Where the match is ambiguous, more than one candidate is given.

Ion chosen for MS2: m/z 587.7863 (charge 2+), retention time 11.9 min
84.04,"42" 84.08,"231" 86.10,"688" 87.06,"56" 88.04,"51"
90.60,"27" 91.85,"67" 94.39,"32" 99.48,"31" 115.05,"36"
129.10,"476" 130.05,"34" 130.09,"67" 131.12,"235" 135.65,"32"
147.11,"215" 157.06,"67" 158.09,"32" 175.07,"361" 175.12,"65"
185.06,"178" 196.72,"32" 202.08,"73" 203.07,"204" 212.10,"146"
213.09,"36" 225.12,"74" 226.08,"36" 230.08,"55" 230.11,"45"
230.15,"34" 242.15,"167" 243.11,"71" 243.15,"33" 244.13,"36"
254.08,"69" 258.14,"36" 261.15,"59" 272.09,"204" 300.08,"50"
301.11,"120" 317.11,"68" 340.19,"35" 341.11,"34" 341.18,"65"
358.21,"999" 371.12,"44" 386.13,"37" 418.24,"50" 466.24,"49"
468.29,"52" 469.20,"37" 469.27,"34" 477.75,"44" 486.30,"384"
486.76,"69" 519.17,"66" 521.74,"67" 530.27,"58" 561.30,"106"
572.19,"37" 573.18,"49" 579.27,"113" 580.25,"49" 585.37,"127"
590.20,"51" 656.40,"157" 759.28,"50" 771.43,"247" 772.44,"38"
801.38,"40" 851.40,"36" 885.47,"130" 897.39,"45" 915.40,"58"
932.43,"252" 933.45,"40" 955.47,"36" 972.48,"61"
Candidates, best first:
* DSSNDAVKPNK	99%
PTMs: none
Calculated monoisotopic mass: 1173.5626 Da
Explained intensity: 64%
Bonds covered: 10 of 10
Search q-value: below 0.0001
Observed mass: 1173.558 Da
Order taken from the database: none
Annotation: 147.11 [y1] | 261.15 [y2] | 358.21 [y3] | 486.30 [y4] | 585.37 [y5] | 656.40 [y6] | 771.43 [y7] | 885.47 [y8] | 486.76 [y9^2+] | 530.27 [y10^2+] | 203.07 [b2] | 519.17 [b5] | 590.20 [b6] | 129.10 [y1-H2O] | 130.09 [y1-NH3] | 244.13 [y2-NH3] | 340.19 [y3-H2O] | 341.18 [y3-NH3] | 468.29 [y4-H2O] | 469.27 [y4-NH3] | 955.47 [y9-NH3] | 477.75 [y9-H2O^2+] | 185.06 [b2-H2O] | 272.09 [b3-H2O] | 386.13 [b4-H2O] | 572.19 [b6-H2O] | 573.18 [b6-NH3] | 897.39 [b9-NH3] | 88.04 [a1] | 175.07 [a2] | 579.27 [precursor-NH3^2+] | 202.08 [int. SN] | 212.10 [int. PN] | 230.08 [int. ND] | 301.11 [int. NDA] | 317.11 [int. SND] | 84.08 [K-NH3 immonium] | 87.06 [N immonium]

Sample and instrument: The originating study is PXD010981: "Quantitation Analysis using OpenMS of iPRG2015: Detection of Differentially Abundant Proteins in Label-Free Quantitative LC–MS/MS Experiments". Organism: Saccharomyces cerevisiae. Yeast tryptic digest (200 ng) spiked with six protein digests; reduced, iodoacetamide-alkylated, trypsin digested; 110 min C18 nanoLC gradient on Easy-nLC 1000; Q Exactive DDA top-10 HCD, profile mode. Cleaved with trypsin. Mass spectrometer: Q Exactive. Fragmentation method: HCD.